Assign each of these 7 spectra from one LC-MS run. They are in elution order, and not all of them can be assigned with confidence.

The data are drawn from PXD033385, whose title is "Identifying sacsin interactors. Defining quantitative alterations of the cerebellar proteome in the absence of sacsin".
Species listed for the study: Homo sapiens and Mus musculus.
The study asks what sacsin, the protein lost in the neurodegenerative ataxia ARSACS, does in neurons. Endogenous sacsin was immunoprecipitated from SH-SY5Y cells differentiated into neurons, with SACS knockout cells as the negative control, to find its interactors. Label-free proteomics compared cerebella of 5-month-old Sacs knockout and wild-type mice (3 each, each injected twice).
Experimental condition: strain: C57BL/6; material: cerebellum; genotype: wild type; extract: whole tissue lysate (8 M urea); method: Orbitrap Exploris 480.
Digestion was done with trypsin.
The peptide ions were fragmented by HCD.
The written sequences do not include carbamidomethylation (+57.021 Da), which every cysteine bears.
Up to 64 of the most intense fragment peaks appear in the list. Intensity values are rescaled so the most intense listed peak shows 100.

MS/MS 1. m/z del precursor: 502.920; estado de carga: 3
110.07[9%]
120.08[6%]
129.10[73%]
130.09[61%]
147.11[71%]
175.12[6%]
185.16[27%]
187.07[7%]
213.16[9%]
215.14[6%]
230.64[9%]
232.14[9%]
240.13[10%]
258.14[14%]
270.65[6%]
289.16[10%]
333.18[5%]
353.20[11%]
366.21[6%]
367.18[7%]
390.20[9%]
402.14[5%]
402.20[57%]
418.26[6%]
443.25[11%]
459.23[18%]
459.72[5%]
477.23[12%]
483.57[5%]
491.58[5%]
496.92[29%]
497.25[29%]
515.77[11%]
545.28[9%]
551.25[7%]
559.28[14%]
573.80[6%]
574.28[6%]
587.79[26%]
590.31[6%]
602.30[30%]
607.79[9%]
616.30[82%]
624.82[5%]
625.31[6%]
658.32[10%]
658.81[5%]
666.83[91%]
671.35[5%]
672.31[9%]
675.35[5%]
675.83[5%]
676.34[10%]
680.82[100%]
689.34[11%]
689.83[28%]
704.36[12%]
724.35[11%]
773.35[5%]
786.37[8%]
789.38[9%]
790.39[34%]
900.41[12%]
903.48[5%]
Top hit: RFRPMDNLSGGEK
Posterior probability: 0.99
Other candidates: none
Labelled peaks:
110.07[9%] (unassigned)
120.08[6%] (immonium F)
129.10[73%] (y1-H2O)
130.09[61%] (y1-NH3)
147.11[71%] (y1)
175.12[6%] (unassigned)
185.16[27%] (unassigned)
187.07[7%] (int. GE)
213.16[9%] (unassigned)
215.14[6%] (unassigned)
230.64[9%] (b3 2+)
232.14[9%] (unassigned)
240.13[10%] (unassigned)
258.14[14%] (y2-H2O)
270.65[6%] (b4-NH3 2+)
289.16[10%] (unassigned)
333.18[5%] (y3)
353.20[11%] (unassigned)
366.21[6%] (unassigned)
367.18[7%] (unassigned)
390.20[9%] (y4)
402.14[5%] (unassigned)
402.20[57%] (b6 2+)
418.26[6%] (unassigned)
443.25[11%] (b3-NH3)
459.23[18%] (b7 2+)
459.72[5%] (unassigned)
477.23[12%] (y5)
483.57[5%] (unassigned)
491.58[5%] (unassigned)
496.92[29%] (p-H2O 3+)
497.25[29%] (p-NH3 3+)
515.77[11%] (b8 2+)
545.28[9%] (unassigned)
551.25[7%] (unassigned)
559.28[14%] (b9 2+)
573.80[6%] (unassigned)
574.28[6%] (unassigned)
587.79[26%] (b10 2+)
590.31[6%] (y6)
602.30[30%] (unassigned)
607.79[9%] (b11-NH3 2+)
616.30[82%] (b11 2+)
624.82[5%] (unassigned)
625.31[6%] (unassigned)
658.32[10%] (unassigned)
658.81[5%] (unassigned)
666.83[91%] (y12-H2O 2+)
671.35[5%] (b5-NH3)
672.31[9%] (b12-NH3 2+)
675.35[5%] (unassigned)
675.83[5%] (y12 2+)
676.34[10%] (unassigned)
680.82[100%] (b12 2+)
689.34[11%] (unassigned)
689.83[28%] (unassigned)
704.36[12%] (y7)
724.35[11%] (unassigned)
773.35[5%] (unassigned)
786.37[8%] (b6-NH3)
789.38[9%] (unassigned)
790.39[34%] (unassigned)
900.41[12%] (b7-NH3)
903.48[5%] (unassigned)

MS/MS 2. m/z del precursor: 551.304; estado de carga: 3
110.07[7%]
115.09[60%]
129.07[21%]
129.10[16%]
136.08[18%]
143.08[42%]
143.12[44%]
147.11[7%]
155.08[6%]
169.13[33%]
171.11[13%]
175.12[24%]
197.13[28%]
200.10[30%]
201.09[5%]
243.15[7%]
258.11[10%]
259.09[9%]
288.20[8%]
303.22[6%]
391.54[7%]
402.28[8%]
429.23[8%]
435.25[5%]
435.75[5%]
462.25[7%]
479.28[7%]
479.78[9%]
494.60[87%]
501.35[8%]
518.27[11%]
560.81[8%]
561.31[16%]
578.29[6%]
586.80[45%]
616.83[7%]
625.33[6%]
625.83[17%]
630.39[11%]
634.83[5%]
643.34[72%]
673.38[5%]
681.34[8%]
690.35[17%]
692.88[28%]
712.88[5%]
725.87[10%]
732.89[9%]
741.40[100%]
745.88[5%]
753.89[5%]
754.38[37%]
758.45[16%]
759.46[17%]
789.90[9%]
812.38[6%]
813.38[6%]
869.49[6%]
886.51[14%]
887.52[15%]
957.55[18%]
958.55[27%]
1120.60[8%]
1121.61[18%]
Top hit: AVPVIHQEGNRLYR
Posterior probability: 0.90
Other candidates: none
Labelled peaks:
110.07[7%] (immonium H)
115.09[60%] (unassigned)
129.07[21%] (unassigned)
129.10[16%] (unassigned)
136.08[18%] (immonium Y)
143.08[42%] (unassigned)
143.12[44%] (a2)
147.11[7%] (unassigned)
155.08[6%] (unassigned)
169.13[33%] (unassigned)
171.11[13%] (b2)
175.12[24%] (y1)
197.13[28%] (unassigned)
200.10[30%] (unassigned)
201.09[5%] (unassigned)
243.15[7%] (unassigned)
258.11[10%] (unassigned)
259.09[9%] (unassigned)
288.20[8%] (unassigned)
303.22[6%] (unassigned)
391.54[7%] (unassigned)
402.28[8%] (unassigned)
429.23[8%] (b8-NH3 2+)
435.25[5%] (unassigned)
435.75[5%] (unassigned)
462.25[7%] (y11 3+)
479.28[7%] (unassigned)
479.78[9%] (unassigned)
494.60[87%] (y12 3+)
501.35[8%] (unassigned)
518.27[11%] (y8 2+)
560.81[8%] (unassigned)
561.31[16%] (unassigned)
578.29[6%] (y9-NH3 2+)
586.80[45%] (y9 2+)
616.83[7%] (unassigned)
625.33[6%] (unassigned)
625.83[17%] (unassigned)
630.39[11%] (unassigned)
634.83[5%] (y10-NH3 2+)
643.34[72%] (y10 2+)
673.38[5%] (unassigned)
681.34[8%] (unassigned)
690.35[17%] (unassigned)
692.88[28%] (y11 2+)
712.88[5%] (unassigned)
725.87[10%] (unassigned)
732.89[9%] (y12-NH3 2+)
741.40[100%] (y12 2+)
745.88[5%] (unassigned)
753.89[5%] (unassigned)
754.38[37%] (unassigned)
758.45[16%] (unassigned)
759.46[17%] (unassigned)
789.90[9%] (unassigned)
812.38[6%] (unassigned)
813.38[6%] (unassigned)
869.49[6%] (unassigned)
886.51[14%] (unassigned)
887.52[15%] (unassigned)
957.55[18%] (unassigned)
958.55[27%] (unassigned)
1120.60[8%] (unassigned)
1121.61[18%] (unassigned)
Probably co-isolated: AAGAEEYAQQEVVKR, charge 3, m/z 550.28; its peaks: b2 143.08, b3 200.10, y2 303.22, y3 402.28, y4 501.35, y5 630.39, y6 758.45, y7 886.51, y8 957.55

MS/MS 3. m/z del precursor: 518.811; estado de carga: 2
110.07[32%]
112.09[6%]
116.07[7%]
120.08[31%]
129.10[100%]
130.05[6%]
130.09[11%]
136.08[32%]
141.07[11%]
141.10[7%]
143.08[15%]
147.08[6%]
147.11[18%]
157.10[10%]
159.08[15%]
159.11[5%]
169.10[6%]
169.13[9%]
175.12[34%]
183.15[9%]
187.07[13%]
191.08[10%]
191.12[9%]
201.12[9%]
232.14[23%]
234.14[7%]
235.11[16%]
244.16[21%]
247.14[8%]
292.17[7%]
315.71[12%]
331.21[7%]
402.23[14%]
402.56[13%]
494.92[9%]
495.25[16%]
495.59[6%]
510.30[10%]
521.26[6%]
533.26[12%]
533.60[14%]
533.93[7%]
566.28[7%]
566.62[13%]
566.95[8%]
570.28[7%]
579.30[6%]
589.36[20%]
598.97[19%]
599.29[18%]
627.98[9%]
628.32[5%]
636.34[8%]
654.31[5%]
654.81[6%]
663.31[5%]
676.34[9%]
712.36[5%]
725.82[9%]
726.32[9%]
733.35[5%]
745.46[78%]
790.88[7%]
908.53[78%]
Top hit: KYGVTTIVR
Posterior probability: 0.50
Other candidates: KYGVTTLVR, 0.50
These differ only by I and L, which have the same mass.
Labelled peaks (top candidate):
110.07[32%] (unassigned)
112.09[6%] (immonium R-NH3)
116.07[7%] (unassigned)
120.08[31%] (unassigned)
129.10[100%] (unassigned)
130.05[6%] (unassigned)
130.09[11%] (unassigned)
136.08[32%] (immonium Y)
141.07[11%] (unassigned)
141.10[7%] (unassigned)
143.08[15%] (unassigned)
147.08[6%] (unassigned)
147.11[18%] (unassigned)
157.10[10%] (unassigned)
159.08[15%] (unassigned)
159.11[5%] (unassigned)
169.10[6%] (unassigned)
169.13[9%] (unassigned)
175.12[34%] (y1)
183.15[9%] (unassigned)
187.07[13%] (unassigned)
191.08[10%] (unassigned)
191.12[9%] (unassigned)
201.12[9%] (unassigned)
232.14[23%] (unassigned)
234.14[7%] (unassigned)
235.11[16%] (unassigned)
244.16[21%] (unassigned)
247.14[8%] (unassigned)
292.17[7%] (b2)
315.71[12%] (unassigned)
331.21[7%] (unassigned)
402.23[14%] (unassigned)
402.56[13%] (unassigned)
494.92[9%] (unassigned)
495.25[16%] (unassigned)
495.59[6%] (unassigned)
510.30[10%] (p-NH3 2+)
521.26[6%] (unassigned)
533.26[12%] (unassigned)
533.60[14%] (unassigned)
533.93[7%] (unassigned)
566.28[7%] (unassigned)
566.62[13%] (unassigned)
566.95[8%] (unassigned)
570.28[7%] (unassigned)
579.30[6%] (unassigned)
589.36[20%] (y5)
598.97[19%] (unassigned)
599.29[18%] (unassigned)
627.98[9%] (unassigned)
628.32[5%] (unassigned)
636.34[8%] (unassigned)
654.31[5%] (unassigned)
654.81[6%] (unassigned)
663.31[5%] (unassigned)
676.34[9%] (unassigned)
712.36[5%] (unassigned)
725.82[9%] (unassigned)
726.32[9%] (unassigned)
733.35[5%] (unassigned)
745.46[78%] (y7)
790.88[7%] (unassigned)
908.53[78%] (y8)

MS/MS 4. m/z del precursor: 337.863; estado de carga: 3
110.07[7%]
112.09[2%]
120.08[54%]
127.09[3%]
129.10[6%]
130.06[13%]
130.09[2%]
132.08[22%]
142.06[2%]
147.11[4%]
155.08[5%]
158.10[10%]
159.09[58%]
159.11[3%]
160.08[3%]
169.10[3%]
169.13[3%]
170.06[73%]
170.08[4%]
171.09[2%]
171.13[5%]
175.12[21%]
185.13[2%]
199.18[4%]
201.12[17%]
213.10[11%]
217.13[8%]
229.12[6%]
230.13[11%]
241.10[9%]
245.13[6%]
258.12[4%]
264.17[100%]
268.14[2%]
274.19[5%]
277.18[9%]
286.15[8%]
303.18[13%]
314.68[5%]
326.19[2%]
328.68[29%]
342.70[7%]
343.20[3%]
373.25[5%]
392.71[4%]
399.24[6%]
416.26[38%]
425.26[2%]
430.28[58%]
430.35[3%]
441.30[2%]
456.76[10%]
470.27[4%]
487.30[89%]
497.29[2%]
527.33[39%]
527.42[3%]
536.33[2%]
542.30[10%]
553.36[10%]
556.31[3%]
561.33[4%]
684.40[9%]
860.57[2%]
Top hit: VDLMHLRK
Posterior probability: 0.90
Other candidates: none
Labelled peaks:
110.07[7%] (immonium H)
112.09[2%] (immonium R-NH3)
120.08[54%] (unassigned)
127.09[3%] (unassigned)
129.10[6%] (y1-H2O)
130.06[13%] (unassigned)
130.09[2%] (y1-NH3)
132.08[22%] (unassigned)
142.06[2%] (unassigned)
147.11[4%] (y1)
155.08[5%] (unassigned)
158.10[10%] (unassigned)
159.09[58%] (unassigned)
159.11[3%] (unassigned)
160.08[3%] (unassigned)
169.10[3%] (unassigned)
169.13[3%] (unassigned)
170.06[73%] (unassigned)
170.08[4%] (unassigned)
171.09[2%] (unassigned)
171.13[5%] (unassigned)
175.12[21%] (unassigned)
185.13[2%] (unassigned)
199.18[4%] (unassigned)
201.12[17%] (unassigned)
213.10[11%] (unassigned)
217.13[8%] (unassigned)
229.12[6%] (unassigned)
230.13[11%] (unassigned)
241.10[9%] (unassigned)
245.13[6%] (unassigned)
258.12[4%] (unassigned)
264.17[100%] (unassigned)
268.14[2%] (unassigned)
274.19[5%] (unassigned)
277.18[9%] (y4 2+)
286.15[8%] (unassigned)
303.18[13%] (unassigned)
314.68[5%] (unassigned)
326.19[2%] (unassigned)
328.68[29%] (unassigned)
342.70[7%] (y5 2+)
343.20[3%] (unassigned)
373.25[5%] (unassigned)
392.71[4%] (unassigned)
399.24[6%] (y6 2+)
416.26[38%] (unassigned)
425.26[2%] (unassigned)
430.28[58%] (unassigned)
430.35[3%] (unassigned)
441.30[2%] (unassigned)
456.76[10%] (y7 2+)
470.27[4%] (unassigned)
487.30[89%] (unassigned)
497.29[2%] (unassigned)
527.33[39%] (unassigned)
527.42[3%] (unassigned)
536.33[2%] (y4-NH3)
542.30[10%] (unassigned)
553.36[10%] (y4)
556.31[3%] (unassigned)
561.33[4%] (unassigned)
684.40[9%] (y5)
860.57[2%] (unassigned)

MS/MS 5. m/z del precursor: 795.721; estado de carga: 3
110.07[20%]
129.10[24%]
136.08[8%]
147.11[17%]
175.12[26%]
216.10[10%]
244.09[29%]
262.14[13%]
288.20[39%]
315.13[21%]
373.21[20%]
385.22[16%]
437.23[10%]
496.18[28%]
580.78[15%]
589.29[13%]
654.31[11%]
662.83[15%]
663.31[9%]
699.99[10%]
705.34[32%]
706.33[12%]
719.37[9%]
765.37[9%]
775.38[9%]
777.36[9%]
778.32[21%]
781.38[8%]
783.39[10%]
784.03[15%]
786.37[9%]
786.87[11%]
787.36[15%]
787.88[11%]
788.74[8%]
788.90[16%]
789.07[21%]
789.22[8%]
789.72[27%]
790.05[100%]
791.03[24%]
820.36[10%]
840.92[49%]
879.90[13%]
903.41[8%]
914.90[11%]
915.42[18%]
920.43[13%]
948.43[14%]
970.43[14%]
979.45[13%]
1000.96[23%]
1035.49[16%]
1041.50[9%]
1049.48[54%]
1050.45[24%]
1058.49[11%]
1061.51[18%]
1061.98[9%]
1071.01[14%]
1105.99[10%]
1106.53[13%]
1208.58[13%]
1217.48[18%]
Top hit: LRDNREQQHFLQDCQELR
Posterior probability: 0.99
Other candidates: none
Labelled peaks:
110.07[20%] (immonium H)
129.10[24%] (unassigned)
136.08[8%] (unassigned)
147.11[17%] (unassigned)
175.12[26%] (y1)
216.10[10%] (int. QD-CO)
244.09[29%] (int. QD)
262.14[13%] (unassigned)
288.20[39%] (y2)
315.13[21%] (unassigned)
373.21[20%] (unassigned)
385.22[16%] (b3)
437.23[10%] (unassigned)
496.18[28%] (unassigned)
580.78[15%] (b9-NH3 2+)
589.29[13%] (b9 2+)
654.31[11%] (b10-NH3 2+)
662.83[15%] (b10 2+)
663.31[9%] (unassigned)
699.99[10%] (unassigned)
705.34[32%] (y5)
706.33[12%] (unassigned)
719.37[9%] (b11 2+)
765.37[9%] (unassigned)
775.38[9%] (unassigned)
777.36[9%] (unassigned)
778.32[21%] (unassigned)
781.38[8%] (unassigned)
783.39[10%] (b12 2+)
784.03[15%] (unassigned)
786.37[9%] (unassigned)
786.87[11%] (unassigned)
787.36[15%] (unassigned)
787.88[11%] (unassigned)
788.74[8%] (unassigned)
788.90[16%] (unassigned)
789.07[21%] (unassigned)
789.22[8%] (unassigned)
789.72[27%] (p-H2O 3+)
790.05[100%] (p-NH3 3+)
791.03[24%] (unassigned)
820.36[10%] (y6)
840.92[49%] (b13 2+)
879.90[13%] (unassigned)
903.41[8%] (unassigned)
914.90[11%] (unassigned)
915.42[18%] (unassigned)
920.43[13%] (unassigned)
948.43[14%] (y7)
970.43[14%] (unassigned)
979.45[13%] (unassigned)
1000.96[23%] (y15 2+)
1035.49[16%] (unassigned)
1041.50[9%] (unassigned)
1049.48[54%] (b16 2+)
1050.45[24%] (unassigned)
1058.49[11%] (y16 2+)
1061.51[18%] (y8)
1061.98[9%] (unassigned)
1071.01[14%] (unassigned)
1105.99[10%] (unassigned)
1106.53[13%] (unassigned)
1208.58[13%] (y9)
1217.48[18%] (unassigned)

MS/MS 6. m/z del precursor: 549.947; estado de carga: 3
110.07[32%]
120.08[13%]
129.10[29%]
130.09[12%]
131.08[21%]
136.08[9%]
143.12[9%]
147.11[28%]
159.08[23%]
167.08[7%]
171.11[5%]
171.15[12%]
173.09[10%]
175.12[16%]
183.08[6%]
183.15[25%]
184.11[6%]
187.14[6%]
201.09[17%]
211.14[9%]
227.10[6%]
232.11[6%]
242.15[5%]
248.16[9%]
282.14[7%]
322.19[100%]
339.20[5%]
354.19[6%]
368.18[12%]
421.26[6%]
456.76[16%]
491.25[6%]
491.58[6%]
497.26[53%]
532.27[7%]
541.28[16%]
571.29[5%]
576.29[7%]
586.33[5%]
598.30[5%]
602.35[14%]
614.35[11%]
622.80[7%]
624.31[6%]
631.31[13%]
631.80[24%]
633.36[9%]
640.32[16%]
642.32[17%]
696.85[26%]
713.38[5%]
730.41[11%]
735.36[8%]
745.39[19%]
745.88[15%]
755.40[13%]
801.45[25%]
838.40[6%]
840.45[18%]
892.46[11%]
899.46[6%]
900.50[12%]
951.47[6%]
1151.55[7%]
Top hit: ASPLQCVHIAEGHTK
Posterior probability: 0.99
Other candidates: none
Labelled peaks:
110.07[32%] (immonium H)
120.08[13%] (unassigned)
129.10[29%] (y1-H2O)
130.09[12%] (y1-NH3)
131.08[21%] (a2)
136.08[9%] (unassigned)
143.12[9%] (unassigned)
147.11[28%] (y1)
159.08[23%] (b2)
167.08[7%] (unassigned)
171.11[5%] (unassigned)
171.15[12%] (unassigned)
173.09[10%] (unassigned)
175.12[16%] (unassigned)
183.08[6%] (unassigned)
183.15[25%] (unassigned)
184.11[6%] (y3-H2O 2+)
187.14[6%] (unassigned)
201.09[17%] (unassigned)
211.14[9%] (unassigned)
227.10[6%] (unassigned)
232.11[6%] (unassigned)
242.15[5%] (unassigned)
248.16[9%] (y2)
282.14[7%] (unassigned)
322.19[100%] (int. HIA)
339.20[5%] (int. PLQ)
354.19[6%] (unassigned)
368.18[12%] (unassigned)
421.26[6%] (int. VHIA)
456.76[16%] (unassigned)
491.25[6%] (unassigned)
491.58[6%] (unassigned)
497.26[53%] (y13 3+)
532.27[7%] (unassigned)
541.28[16%] (unassigned)
571.29[5%] (y5)
576.29[7%] (y10 2+)
586.33[5%] (unassigned)
598.30[5%] (int. PLQCV)
602.35[14%] (unassigned)
614.35[11%] (unassigned)
622.80[7%] (unassigned)
624.31[6%] (y6-H2O)
631.31[13%] (y11-H2O 2+)
631.80[24%] (y11-NH3 2+)
633.36[9%] (unassigned)
640.32[16%] (y11 2+)
642.32[17%] (y6)
696.85[26%] (y12 2+)
713.38[5%] (unassigned)
730.41[11%] (unassigned)
735.36[8%] (int. PLQCVH)
745.39[19%] (y13 2+)
745.88[15%] (unassigned)
755.40[13%] (y7)
801.45[25%] (unassigned)
838.40[6%] (unassigned)
840.45[18%] (unassigned)
892.46[11%] (y8)
899.46[6%] (unassigned)
900.50[12%] (unassigned)
951.47[6%] (unassigned)
1151.55[7%] (y10)

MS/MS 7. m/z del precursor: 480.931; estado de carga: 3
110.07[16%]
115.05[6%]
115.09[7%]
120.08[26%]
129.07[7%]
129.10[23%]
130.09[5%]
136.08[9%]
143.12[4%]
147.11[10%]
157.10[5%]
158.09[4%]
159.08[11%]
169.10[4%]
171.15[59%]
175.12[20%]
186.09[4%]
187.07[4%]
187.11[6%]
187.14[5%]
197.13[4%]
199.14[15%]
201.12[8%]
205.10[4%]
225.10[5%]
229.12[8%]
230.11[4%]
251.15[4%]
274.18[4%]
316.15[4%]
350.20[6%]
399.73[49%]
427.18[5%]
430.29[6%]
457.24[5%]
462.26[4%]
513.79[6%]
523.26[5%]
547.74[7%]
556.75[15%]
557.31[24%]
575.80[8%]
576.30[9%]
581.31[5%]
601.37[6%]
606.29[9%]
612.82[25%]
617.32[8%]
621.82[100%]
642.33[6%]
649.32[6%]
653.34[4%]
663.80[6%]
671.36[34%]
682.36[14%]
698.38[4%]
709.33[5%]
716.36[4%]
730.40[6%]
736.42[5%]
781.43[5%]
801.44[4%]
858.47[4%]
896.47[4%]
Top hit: VVESLDVGPDRVR
Posterior probability: 0.99
Other candidates: none
Labelled peaks:
110.07[16%] (unassigned)
115.05[6%] (unassigned)
115.09[7%] (unassigned)
120.08[26%] (unassigned)
129.07[7%] (unassigned)
129.10[23%] (int. VG-CO)
130.09[5%] (unassigned)
136.08[9%] (unassigned)
143.12[4%] (unassigned)
147.11[10%] (unassigned)
157.10[5%] (int. VG)
158.09[4%] (y1-NH3)
159.08[11%] (unassigned)
169.10[4%] (unassigned)
171.15[59%] (a2)
175.12[20%] (y1)
186.09[4%] (unassigned)
187.07[4%] (unassigned)
187.11[6%] (unassigned)
187.14[5%] (unassigned)
197.13[4%] (unassigned)
199.14[15%] (b2)
201.12[8%] (int. SL)
205.10[4%] (unassigned)
225.10[5%] (unassigned)
229.12[8%] (int. VE)
230.11[4%] (unassigned)
251.15[4%] (unassigned)
274.18[4%] (y2)
316.15[4%] (int. VES)
350.20[6%] (y6 2+)
399.73[49%] (y7 2+)
427.18[5%] (unassigned)
430.29[6%] (y3)
457.24[5%] (y8 2+)
462.26[4%] (unassigned)
513.79[6%] (y9 2+)
523.26[5%] (unassigned)
547.74[7%] (unassigned)
556.75[15%] (unassigned)
557.31[24%] (y10 2+)
575.80[8%] (b11-NH3 2+)
576.30[9%] (b11-NH3 2+ isotope)
581.31[5%] (unassigned)
601.37[6%] (unassigned)
606.29[9%] (unassigned)
612.82[25%] (y11-H2O 2+)
617.32[8%] (unassigned)
621.82[100%] (y11 2+)
642.33[6%] (unassigned)
649.32[6%] (unassigned)
653.34[4%] (unassigned)
663.80[6%] (unassigned)
671.36[34%] (y12 2+)
682.36[14%] (y6-NH3)
698.38[4%] (unassigned)
709.33[5%] (unassigned)
716.36[4%] (unassigned)
730.40[6%] (unassigned)
736.42[5%] (unassigned)
781.43[5%] (y7-NH3)
801.44[4%] (unassigned)
858.47[4%] (unassigned)
896.47[4%] (b9)